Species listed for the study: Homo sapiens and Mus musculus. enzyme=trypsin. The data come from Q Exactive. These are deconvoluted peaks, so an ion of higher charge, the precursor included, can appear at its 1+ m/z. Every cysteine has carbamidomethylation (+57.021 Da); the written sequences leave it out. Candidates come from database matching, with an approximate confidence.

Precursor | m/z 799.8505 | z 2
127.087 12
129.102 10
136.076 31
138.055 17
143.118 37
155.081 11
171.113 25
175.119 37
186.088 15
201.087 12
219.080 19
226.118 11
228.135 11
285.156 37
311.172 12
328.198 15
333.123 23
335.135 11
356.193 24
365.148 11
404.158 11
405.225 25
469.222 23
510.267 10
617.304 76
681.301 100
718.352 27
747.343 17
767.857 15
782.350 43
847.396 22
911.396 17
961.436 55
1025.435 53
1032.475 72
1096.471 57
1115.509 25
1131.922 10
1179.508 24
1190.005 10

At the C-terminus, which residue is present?
Arginine, i.e. R.

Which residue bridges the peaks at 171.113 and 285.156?
The gap equals 114.043 and corresponds to asparagine (N), which has a residue mass of 114.043.

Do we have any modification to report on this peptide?
Yes. What should be reported: oxidation on M5 and oxidation on M13.

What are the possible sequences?
* GLNAM(ox)ANETPDFM(ox)R (firm, 99%)

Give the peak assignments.
681.301 [y5], 617.304 [y5-CH4SO], 1032.475 [y9-CH4SO], 1096.471 [y9], 961.436 [y8-CH4SO], 1025.435 [y8], 782.350 [y6], 143.118 [a2], 175.119 [y1], 285.156 [b3], 718.352 [y6-CH4SO], 171.113 [b2], 405.225 [y3-CH4SO], 356.193 [b4], 1179.508 [y10-CH4SO], 469.222 [y3], 333.123 [int NAM(ox)], 847.396 [y7-CH4SO], 219.080 [int AM(ox)], 911.396 [y7], 328.198 [a4], 186.088 [int NA], 228.135 [int LN], 404.158 [int NAM(ox)A], 510.267 [b6-CH4SO]

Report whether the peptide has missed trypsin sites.
There are none.

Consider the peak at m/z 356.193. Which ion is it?
m/z 356.193 corresponds to b4, i.e. the first 4 residues (GLNA), charge 1+.